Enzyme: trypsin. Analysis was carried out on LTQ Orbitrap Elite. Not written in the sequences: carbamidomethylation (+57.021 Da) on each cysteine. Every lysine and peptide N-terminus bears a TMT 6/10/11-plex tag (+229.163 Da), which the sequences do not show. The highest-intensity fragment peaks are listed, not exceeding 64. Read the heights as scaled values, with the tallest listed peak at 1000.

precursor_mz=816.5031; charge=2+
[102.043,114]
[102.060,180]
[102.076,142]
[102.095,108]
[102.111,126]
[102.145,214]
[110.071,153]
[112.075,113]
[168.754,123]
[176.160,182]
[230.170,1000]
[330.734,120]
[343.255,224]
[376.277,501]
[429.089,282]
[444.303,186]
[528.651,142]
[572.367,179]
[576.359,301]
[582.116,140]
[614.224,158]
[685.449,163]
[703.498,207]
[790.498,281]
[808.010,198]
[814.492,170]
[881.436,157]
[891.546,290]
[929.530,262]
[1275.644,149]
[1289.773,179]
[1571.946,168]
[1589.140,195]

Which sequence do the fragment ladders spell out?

Precursor m/z = 816.5031, charge = 2+, neutral mass = 1630.992 Da.

y ladder, starting at 19.018 for water plus a proton, read from the C-terminus:
y1 376.277: +357.259 = K(+229.16)
y(n) 703.498: +327.221 = an unresolved gap
y(n) 1289.773: +586.275 = an unresolved gap
Step from the final y ion to the whole peptide (MH+): 342.23 = L/I with the terminal +229.16

Beginning at a proton (1.007), read the b ions from the N-terminus:
b1 343.255: +342.248 = L/I with the terminal +229.16
b2 444.303: +101.048 = T
b3 572.367: +128.064 = Q
b4 685.449: +113.082 = L/I
b5 814.492: +129.043 = E
b6 929.530: +115.038 = D

These singly charged ions give only part of the sequence: LTQLED[327.221 Da]K. Mass does not tell L from I, so L stands for either.

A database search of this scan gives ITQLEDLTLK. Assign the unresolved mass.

327.221: LTL, 327.216 by calculation
Peptide mass: 1630.991 Da (calculated).

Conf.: 0.99
Annotated peaks: 376.277 = y1; 703.498 = y4; 1289.773 = y9; 343.255 = b1; 444.303 = b2; 572.367 = b3; 685.449 = b4; 814.492 = b5; 929.530 = b6; 808.010 = parent-NH3^2; 230.170 = intact tag